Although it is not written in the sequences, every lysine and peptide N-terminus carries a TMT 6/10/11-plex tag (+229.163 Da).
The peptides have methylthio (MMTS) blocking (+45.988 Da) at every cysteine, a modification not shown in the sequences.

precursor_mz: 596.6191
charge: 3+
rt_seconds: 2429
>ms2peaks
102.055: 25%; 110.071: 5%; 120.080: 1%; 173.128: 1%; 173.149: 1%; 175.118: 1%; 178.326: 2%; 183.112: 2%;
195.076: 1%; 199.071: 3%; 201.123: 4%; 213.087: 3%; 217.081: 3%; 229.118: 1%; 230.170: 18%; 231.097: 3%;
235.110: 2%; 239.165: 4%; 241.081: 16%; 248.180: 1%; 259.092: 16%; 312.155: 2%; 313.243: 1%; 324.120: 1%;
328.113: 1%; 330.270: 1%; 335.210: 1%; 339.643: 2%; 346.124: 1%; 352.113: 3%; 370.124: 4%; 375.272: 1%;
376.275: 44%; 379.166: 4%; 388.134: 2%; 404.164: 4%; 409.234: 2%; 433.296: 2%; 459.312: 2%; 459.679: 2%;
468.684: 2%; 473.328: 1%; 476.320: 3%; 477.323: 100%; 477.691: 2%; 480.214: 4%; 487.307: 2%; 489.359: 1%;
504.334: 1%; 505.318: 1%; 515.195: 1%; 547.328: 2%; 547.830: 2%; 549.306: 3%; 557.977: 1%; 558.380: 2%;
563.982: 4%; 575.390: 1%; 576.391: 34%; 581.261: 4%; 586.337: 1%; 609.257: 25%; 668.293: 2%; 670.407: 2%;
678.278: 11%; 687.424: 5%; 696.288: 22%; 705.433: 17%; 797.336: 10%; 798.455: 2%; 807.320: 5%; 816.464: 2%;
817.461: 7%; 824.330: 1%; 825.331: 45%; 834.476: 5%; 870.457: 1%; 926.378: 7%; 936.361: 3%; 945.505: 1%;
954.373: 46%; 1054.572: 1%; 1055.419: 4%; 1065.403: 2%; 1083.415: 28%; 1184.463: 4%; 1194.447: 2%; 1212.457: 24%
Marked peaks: imm. E 102.055, int(VT-CO) 173.128, int(VT-H2O) 183.112, int(ES-H2O) 199.071, int(VT) 201.123, int(TE-H2O) 213.087, int(ES) 217.081, int(EV) 229.118, cleaved tag 230.170, int(TE) 231.097, y(2)^2+ 239.165, int(EE-H2O) 241.081, int(EE) 259.092, int(ESE-H2O) 328.113, int(ESE) 346.124, int(EEE-H2O) 370.124, y(1) 376.275, b(1) 379.166, int(EEE) 388.134, y(2)-H2O 459.312, y(2) 477.323, b(2) 480.214, y(3)-H2O 558.380, y(3) 576.391, a(3) 581.261, b(3) 609.257, a(4) 668.293, b(4)-H2O 678.278, y(4)-H2O 687.424, b(4) 696.288, y(4) 705.433, a(5) 797.336, b(5)-H2O 807.320, y(5)-H2O 816.464, b(5) 825.331, y(5) 834.476, a(6) 926.378, b(6)-H2O 936.361, y(6)-H2O 945.505, b(6) 954.373, a(7) 1055.419, b(7)-H2O 1065.403, b(7) 1083.415, a(8) 1184.463, b(8)-H2O 1194.447, b(8) 1212.457
Potential peptides:
#1 CTESEEEEVTK | 99%
Modifications: only the fixed ones
Backbone bonds with an ion: 10 of 10
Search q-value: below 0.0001
Source protein: Ubiquitin carboxyl-terminal hydrolase 14 (Usp14, Q9JMA1)
Position in protein: 257-267
Observed mass: 1786.835 Da

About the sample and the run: Organism of origin: Mus musculus. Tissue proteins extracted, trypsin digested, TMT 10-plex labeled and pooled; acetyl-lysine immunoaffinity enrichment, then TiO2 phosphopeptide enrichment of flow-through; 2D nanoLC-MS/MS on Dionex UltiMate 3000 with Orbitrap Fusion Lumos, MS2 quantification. Recorded for this sample: strain: C57BL/6J; material: quadriceps muscle; extract: TiO2 phosphopeptide enrichment (acetyl-lysine flow-through); sex: female; mixed groups: young, aged, aged + Corylin, pooled reference. The digestion used trypsin. The instrument in this experiment was Orbitrap Fusion Lumos.